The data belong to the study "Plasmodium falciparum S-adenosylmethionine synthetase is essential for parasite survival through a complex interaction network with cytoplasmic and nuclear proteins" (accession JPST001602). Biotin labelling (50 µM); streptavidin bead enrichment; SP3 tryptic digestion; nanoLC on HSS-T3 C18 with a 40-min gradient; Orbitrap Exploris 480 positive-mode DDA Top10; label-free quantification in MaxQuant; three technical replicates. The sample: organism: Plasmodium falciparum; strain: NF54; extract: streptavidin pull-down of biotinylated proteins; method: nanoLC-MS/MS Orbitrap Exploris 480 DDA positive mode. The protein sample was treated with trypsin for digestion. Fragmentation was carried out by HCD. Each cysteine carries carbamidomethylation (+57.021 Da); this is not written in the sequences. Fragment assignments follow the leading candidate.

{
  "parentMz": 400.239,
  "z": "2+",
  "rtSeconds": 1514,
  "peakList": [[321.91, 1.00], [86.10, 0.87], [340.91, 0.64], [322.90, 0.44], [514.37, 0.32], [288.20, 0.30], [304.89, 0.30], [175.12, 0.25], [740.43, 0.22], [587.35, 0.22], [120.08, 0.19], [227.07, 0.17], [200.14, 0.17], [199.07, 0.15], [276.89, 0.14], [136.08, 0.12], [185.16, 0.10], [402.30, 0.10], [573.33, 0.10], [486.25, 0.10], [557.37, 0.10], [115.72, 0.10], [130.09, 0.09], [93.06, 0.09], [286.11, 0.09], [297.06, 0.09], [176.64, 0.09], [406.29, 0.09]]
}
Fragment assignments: y1+ = 175.12; y2+ = 288.20; y4+ = 514.37; b2+ = 199.07; b3+ = 286.11; imm L/I = 86.10
Best hit: (pyro)-QSSILLR
Reliability: 50%
Other contenders: (pyro)-QSSLLIR, 50%
Leucine and isoleucine cannot be told apart here.
Precursor neutral mass: 798.463 Da